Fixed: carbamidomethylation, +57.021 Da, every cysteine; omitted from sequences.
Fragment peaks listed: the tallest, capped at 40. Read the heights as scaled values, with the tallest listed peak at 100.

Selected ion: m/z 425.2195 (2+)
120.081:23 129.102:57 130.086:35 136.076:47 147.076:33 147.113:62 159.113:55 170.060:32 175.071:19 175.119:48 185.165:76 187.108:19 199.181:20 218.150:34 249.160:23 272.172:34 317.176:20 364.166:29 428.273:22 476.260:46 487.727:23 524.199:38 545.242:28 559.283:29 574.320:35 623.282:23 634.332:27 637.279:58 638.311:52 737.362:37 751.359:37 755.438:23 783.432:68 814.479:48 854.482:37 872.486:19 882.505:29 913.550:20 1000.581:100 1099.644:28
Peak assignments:
* 185.165 = a2
* 147.113 = y1
* 637.279 = y5
* 129.102 = y1-H2O
* 524.199 = y4
* 130.086 = y1-NH3
* 364.166 = y3
* 187.108 = y2-NH3
Ranked matches:
* VILCCGK (confident, 98%)
Mods: only the fixed ones
Chemical formula: C35H64N10O10S2
Mass error: -0.5 ppm
Share of listed intensity explained: 25%
Cleavages seen: 4 of 6
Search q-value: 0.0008
Neutral mass: 848.424 Da
Residues the ladder does not order: V1-I2, C5-G6

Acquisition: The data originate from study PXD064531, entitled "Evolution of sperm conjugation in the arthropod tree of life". Conditions of this sample: organism: Cuerna striata; material: spermatostyles (pooled from several males); extract: SDS-PAGE gel slice, in-gel tryptic digest; fraction: gel slice 2. The proteins had been digested by trypsin. The instrument was Orbitrap Fusion Lumos.